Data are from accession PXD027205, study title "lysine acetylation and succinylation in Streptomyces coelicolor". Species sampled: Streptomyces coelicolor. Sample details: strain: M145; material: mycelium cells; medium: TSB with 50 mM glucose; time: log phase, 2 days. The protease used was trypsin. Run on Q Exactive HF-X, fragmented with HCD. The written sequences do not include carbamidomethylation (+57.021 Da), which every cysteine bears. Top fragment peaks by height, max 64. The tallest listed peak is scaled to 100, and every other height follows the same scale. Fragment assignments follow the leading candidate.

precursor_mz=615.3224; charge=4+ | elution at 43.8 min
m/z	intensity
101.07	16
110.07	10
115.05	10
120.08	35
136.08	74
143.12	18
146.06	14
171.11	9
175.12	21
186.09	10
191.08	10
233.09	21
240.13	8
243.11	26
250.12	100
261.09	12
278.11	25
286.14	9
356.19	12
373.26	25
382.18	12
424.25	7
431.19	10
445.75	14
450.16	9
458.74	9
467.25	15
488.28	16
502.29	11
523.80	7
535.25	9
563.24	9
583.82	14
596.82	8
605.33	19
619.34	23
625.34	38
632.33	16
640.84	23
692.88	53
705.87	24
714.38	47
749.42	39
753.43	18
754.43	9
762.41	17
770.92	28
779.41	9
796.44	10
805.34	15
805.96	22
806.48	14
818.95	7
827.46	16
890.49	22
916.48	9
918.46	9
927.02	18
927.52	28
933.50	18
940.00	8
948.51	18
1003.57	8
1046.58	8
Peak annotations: 101.07: immonium Q; 110.07: immonium H; 115.05: int GG; 120.08: immonium F; 136.08: immonium Y; 143.12: int GL-CO; 171.11: int GL; 175.12: y1; 186.09: int GQ; 243.11: int GGQ; 250.12: a2; 261.09: b2-NH3; 278.11: b2; 286.14: int DGL; 356.19: int LGGQ; 373.26: y3; 382.18: int FAY; 450.16: b4; 458.74: y7-NH3++; 467.25: y7++; 488.28: y4; 523.80: y8++; 535.25: a5; 563.24: b5; 596.82: y9-NH3++; 605.33: y9++; 625.34: y5; 632.33: y10-NH3++; 640.84: y10++; 705.87: y11-NH3++; 714.38: y11++; 762.41: y12-NH3++; 770.92: y12++; 779.41: y6-NH3; 796.44: y6; 805.34: b8; 818.95: y13-NH3++; 827.46: y13++; 916.48: y7-NH3; 933.50: y7; 940.00: y16-NH3++; 948.51: y16++; 1046.58: y8
Sequences that fit:
#1 NYDGLGGQLLFAYLHK(carb)HDVVR 85%
#2 other 15%
PTMs: carbamylation on K16
Molecular formula: C112H168N32O31
Matched intensity: 69%
Backbone bonds with an ion: 15 of 20
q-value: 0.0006
Source protein: Uncharacterized protein (SCO1089, Q9K3Q9)
Residues: 328-348
Order not shown by the fragments: N1-Y2, D3-G4, G6-Q8